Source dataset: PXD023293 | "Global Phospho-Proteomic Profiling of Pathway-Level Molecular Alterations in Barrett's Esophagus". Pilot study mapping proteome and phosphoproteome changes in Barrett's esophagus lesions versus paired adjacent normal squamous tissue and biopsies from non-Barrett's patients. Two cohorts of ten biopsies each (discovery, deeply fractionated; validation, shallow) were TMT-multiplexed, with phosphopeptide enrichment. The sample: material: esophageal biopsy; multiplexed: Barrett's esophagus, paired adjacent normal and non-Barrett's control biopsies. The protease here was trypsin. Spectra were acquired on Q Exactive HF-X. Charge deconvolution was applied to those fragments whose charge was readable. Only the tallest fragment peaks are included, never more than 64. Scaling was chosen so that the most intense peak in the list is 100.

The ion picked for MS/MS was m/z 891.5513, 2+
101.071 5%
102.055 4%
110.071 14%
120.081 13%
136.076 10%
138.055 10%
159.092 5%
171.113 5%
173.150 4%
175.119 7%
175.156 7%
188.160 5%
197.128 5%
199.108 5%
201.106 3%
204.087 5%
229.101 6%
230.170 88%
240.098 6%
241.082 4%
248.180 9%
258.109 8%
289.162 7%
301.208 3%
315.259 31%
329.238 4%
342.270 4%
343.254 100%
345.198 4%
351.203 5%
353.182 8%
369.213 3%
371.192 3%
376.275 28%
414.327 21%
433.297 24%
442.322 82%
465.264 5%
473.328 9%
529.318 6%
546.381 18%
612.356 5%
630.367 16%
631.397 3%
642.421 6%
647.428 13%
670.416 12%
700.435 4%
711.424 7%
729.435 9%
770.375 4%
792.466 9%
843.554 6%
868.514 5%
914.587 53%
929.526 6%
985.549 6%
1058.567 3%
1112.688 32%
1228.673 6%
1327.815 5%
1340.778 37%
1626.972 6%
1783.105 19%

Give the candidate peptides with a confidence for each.
(+229.16)-LVPMPTPGLTLGK(+229.16) (99%)

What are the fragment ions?
376.275 (y1), 433.297 (y2), 546.381 (y3), 647.428 (y4), 914.587 (y7), 1112.688 (y9), 1340.778 (y11), 343.254 (b1), 442.322 (b2), 670.416 (b4), 868.514 (b6), 711.424 (y12-H2O^2), 315.259 (a1), 414.327 (a2), 642.421 (a4), 171.113 (int(GL)), 197.128 (int(VP)), 199.108 (int(PT)), 201.106 (int(PM-CO)), 229.101 (int(PM)), 353.182 (int(PTPG)), 369.213 (int(TPGL)), 230.170 (cleaved tag)